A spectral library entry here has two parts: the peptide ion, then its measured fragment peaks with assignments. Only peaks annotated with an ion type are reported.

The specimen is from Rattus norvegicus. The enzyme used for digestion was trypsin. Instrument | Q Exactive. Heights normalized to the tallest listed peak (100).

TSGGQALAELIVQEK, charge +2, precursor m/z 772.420
129.103	19	y1-H2O+
130.087	11	y1-NH3+
147.113	16	y1+
161.091	34	a2+
185.129	11	internal AL
186.086	16	internal GQ
189.087	31	b2+
201.087	10	internal AE
228.097	21	b3-H2O+
228.132	13	internal VQ
243.107	30	internal GGQ
258.107	13	internal QE
258.144	21	y2-H2O+
276.155	28	y2+
303.132	12	b4+
330.140	17	internal SGGQ
386.204	28	y3-H2O+
387.190	34	y3-NH3+
404.212	42	y3+
413.178	14	b5-H2O+
431.189	15	b5+
484.213	24	b6-H2O+
502.228	19	b6+
503.277	75	y4+
616.364	31	y5+
729.444	30	y6+
858.483	40	y7+
929.521	100	y8+
1042.620	52	y9+
1113.634	42	y10+
1355.754	11	y13+
Posterior probability: 0.99

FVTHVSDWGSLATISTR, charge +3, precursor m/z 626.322
120.081	26	Imm-F
159.091	32	Imm-W
173.129	12	internal VT-CO
175.119	17	y1+
201.123	7	internal VT
219.149	16	a2+
247.145	7	b2+
276.165	7	y2+
346.171	10	y3-NH3+
363.199	42	y3+
457.253	6	a4+
476.286	35	y4+
485.246	14	b4+
577.335	82	y5+
584.321	19	b5+
630.357	22	y6-H2O+
631.352	8	y6-NH3+
648.361	100	y6+
761.446	18	y7+
786.382	22	b7+
848.473	9	y8+
905.498	10	y9+
972.466	7	b8+
1029.486	11	b9+
1098.484	26	b10-H2O+
1116.528	16	b10+
Posterior probability: 0.99

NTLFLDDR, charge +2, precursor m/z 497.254
120.080	51	Imm-F
158.092	13	y1-NH3+
175.118	58	y1+
188.103	41	a2+
198.088	22	b2-H2O+
216.097	36	b2+
290.144	82	y2+
311.172	14	b3-H2O+
329.181	8	b3+
405.176	21	y3+
518.255	40	y4+
665.319	100	y5+
778.410	57	y6+
Posterior probability: 0.99